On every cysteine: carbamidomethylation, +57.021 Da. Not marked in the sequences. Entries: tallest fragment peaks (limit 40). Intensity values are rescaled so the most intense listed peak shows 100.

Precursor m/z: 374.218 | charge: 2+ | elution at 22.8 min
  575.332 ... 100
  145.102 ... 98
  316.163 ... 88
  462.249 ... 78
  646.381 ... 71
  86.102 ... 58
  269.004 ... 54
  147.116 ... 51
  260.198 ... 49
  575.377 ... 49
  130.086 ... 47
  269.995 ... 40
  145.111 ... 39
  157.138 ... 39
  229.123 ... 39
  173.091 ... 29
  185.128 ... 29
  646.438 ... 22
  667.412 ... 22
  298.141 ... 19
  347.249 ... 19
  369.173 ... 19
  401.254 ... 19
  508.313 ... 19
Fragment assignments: 260.198 y(2)+; 462.249 y(4)+; 575.332 y(5)+; 646.381 y(6)+; 173.091 b(2)+; 130.086 y(1)-NH3+
Possible peptides:
* TAIDSLK (0.95)
PTMs: none; Molecular formula: C32H58N8O12; Theoretical neutral mass: 746.4174 Da; Intensity explained: 34%; Cleavages seen: 4 of 6; Measured neutral mass: 746.421 Da; Order not fixed by the main ion series: D4-S5, L6-K7

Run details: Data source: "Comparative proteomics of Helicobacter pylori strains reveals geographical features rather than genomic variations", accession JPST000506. Experimental condition: organism: Helicobacter pylori. The enzyme used for digestion was trypsin.